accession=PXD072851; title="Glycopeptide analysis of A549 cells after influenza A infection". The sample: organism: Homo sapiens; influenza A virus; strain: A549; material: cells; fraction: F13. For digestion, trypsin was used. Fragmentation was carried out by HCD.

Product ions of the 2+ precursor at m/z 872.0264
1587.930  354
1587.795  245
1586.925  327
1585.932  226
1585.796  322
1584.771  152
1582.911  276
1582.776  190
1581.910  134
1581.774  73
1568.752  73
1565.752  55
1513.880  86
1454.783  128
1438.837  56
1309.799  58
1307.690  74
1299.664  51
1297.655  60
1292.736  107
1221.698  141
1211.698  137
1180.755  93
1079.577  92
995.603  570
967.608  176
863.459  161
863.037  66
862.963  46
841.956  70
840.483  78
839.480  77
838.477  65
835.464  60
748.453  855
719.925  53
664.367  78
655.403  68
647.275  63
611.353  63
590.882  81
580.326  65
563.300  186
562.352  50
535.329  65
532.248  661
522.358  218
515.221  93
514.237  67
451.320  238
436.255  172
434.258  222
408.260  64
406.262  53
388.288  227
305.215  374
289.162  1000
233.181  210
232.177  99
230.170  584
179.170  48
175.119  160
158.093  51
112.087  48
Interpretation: [+304.2071]-EEK[+304.2071]PEAK[+304.2071], probability 95%
Formula: C59[13C]21H134N12[15N]6O23
Calculated monoisotopic mass: 1742.0396 Da
Precursor error: -0.8 ppm
Share of listed intensity explained: 32%
Order not shown by the fragments: P4-E5
Fragment matches: 305.215 [intact tag], 406.262 [a1], 434.258 [b1], 451.320 [y1], 522.358 [y2], 563.300 [b2], 590.882 [y5++], 611.353 [b5++], 655.403 [y6++], 748.453 [y4], 967.608 [a3], 995.603 [b3], 1180.755 [y5], 1221.698 [b5], 1292.736 [b6], 1309.799 [y6]
Probably mixed in: [+304.2071]-MVEK[+304.2071]DQDGGR (2+, m/z 871.97): 175.119 [y1], 289.162 [y3], 532.248 [y5], 647.275 [y6], 664.367 [b3], 1079.577 [y7], 1211.698 [b5], 1307.690 [y9], 1454.783 [b7]